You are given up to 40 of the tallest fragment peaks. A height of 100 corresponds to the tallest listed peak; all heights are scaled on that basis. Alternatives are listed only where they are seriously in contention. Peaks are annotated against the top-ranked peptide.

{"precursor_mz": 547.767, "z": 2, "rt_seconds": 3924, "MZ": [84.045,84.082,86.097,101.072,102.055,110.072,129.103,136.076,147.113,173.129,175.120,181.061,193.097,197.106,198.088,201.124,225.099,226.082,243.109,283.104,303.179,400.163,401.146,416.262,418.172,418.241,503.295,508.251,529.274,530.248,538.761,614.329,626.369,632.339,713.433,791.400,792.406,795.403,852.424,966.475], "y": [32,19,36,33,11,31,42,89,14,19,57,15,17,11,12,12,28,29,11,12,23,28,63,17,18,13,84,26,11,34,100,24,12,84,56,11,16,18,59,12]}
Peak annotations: 175.12 [y1+]; 303.18 [y2+]; 416.26 [y3+]; 503.30 [y4+]; 632.34 [y5+]; 795.40 [y6+]; 852.42 [y7+]; 966.48 [y8+]; 243.11 [b2+]; 614.33 [y5-H2O+]; 225.10 [b2-H2O+]; 226.08 [b2-NH3+]; 283.10 [b3-NH3+]; 101.07 [a1+]; 538.76 [parent-H2O++]; 173.13 [internal-SL-CO]; 201.12 [internal-SL]; 84.05 [immonium E-H2O]; 86.10 [immonium L/I]; 102.06 [immonium E]; 136.08 [immonium Y]
Top candidate: QNGYESLQR
Probability: 0.99
Modified residues: none
Formula: C45H71N15O17
Share of listed intensity explained: 64%
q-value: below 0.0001
Taxon: Mus musculus
Precursor neutral mass: 1093.519 Da

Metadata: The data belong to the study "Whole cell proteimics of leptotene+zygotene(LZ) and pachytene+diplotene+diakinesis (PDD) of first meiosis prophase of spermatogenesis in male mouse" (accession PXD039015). This one is from Mus musculus. The peptides come from proteins digested with trypsin. Fragmentation by HCD; spectra measured on Q Exactive Plus.